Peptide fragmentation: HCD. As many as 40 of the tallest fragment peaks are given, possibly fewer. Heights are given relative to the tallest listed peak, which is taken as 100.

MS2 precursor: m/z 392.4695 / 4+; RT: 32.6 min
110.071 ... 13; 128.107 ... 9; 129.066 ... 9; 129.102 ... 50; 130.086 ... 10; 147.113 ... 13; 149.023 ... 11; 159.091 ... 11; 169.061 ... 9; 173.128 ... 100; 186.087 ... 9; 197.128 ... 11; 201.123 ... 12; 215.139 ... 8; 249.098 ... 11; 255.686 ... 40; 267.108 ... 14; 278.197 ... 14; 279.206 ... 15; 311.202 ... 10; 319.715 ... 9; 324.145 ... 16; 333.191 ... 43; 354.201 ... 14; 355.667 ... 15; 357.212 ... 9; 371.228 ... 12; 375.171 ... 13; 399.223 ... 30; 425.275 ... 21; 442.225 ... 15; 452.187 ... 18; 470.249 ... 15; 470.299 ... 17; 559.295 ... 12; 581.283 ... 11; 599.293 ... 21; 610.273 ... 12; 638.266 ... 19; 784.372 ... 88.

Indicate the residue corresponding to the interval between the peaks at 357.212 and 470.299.
Between the peaks lies a gap of 113.087, matching leucine or isoleucine (L/I), for which the residue mass is 113.084.

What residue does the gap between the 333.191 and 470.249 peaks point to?
The step is 137.058; histidine (H) has residue mass 137.059 and matches it.

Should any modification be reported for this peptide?
No, none.

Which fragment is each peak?
y1 = 147.113, y2 = 333.191, y3 = 470.249, y4 = 599.293, y6 = 784.372, y7 2+ = 442.225, b3 = 357.212, b4 = 470.299, y1-H2O = 129.102, y1-NH3 = 130.086, y4-H2O = 581.283, y5-NH3 2+ = 355.667, int KEL = 371.228, int GQEH = 452.187, imm H = 110.071, imm W = 159.091

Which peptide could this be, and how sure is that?
VKELLTVGQEHWK
Match confidence: 99%
Not ruled out: none